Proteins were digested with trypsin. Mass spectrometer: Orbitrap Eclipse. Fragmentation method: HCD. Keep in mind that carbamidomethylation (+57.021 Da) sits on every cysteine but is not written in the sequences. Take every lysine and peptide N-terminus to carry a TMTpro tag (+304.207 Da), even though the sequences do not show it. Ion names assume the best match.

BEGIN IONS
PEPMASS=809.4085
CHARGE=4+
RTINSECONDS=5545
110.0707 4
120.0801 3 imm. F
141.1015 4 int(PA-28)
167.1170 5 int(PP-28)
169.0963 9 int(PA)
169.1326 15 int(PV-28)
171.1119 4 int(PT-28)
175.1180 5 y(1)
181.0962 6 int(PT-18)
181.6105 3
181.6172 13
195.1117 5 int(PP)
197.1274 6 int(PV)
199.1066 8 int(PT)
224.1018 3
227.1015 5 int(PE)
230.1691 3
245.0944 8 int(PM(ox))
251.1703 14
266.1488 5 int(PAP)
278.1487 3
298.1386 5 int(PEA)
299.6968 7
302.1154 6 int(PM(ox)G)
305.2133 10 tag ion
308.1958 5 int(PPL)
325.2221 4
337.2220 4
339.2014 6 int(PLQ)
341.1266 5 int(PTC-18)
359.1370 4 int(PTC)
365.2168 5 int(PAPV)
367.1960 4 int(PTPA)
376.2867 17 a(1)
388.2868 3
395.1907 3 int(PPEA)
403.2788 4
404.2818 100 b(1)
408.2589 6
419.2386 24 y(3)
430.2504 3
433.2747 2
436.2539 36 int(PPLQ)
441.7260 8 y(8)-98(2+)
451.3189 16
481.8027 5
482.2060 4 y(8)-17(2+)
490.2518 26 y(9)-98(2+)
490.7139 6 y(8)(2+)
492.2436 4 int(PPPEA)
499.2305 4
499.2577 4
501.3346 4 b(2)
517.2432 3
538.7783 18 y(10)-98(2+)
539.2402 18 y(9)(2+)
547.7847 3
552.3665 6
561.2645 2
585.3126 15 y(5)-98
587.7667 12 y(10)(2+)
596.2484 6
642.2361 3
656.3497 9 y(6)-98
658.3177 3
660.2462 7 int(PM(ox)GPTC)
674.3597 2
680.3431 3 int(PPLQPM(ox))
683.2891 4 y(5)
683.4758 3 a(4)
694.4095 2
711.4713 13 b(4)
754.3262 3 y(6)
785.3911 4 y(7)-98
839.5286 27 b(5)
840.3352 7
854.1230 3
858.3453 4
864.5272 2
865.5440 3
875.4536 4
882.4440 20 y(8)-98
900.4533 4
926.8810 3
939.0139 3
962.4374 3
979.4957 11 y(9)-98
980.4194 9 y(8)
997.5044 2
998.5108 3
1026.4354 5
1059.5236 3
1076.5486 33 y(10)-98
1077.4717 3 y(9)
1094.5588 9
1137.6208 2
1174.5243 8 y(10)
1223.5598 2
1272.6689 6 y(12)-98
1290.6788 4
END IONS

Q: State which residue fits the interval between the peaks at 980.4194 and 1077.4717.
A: The spacing of 97.0523 matches proline (P), whose residue mass is 97.0528.

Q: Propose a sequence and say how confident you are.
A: VPPLQPM(ox)GPTCPTPAPVPPPEAPS(ph)PFR [99%]

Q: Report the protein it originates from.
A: Proline-, glutamic acid- and leucine-rich protein 1 (PELP1, Q8IZL8), residues 635 to 661.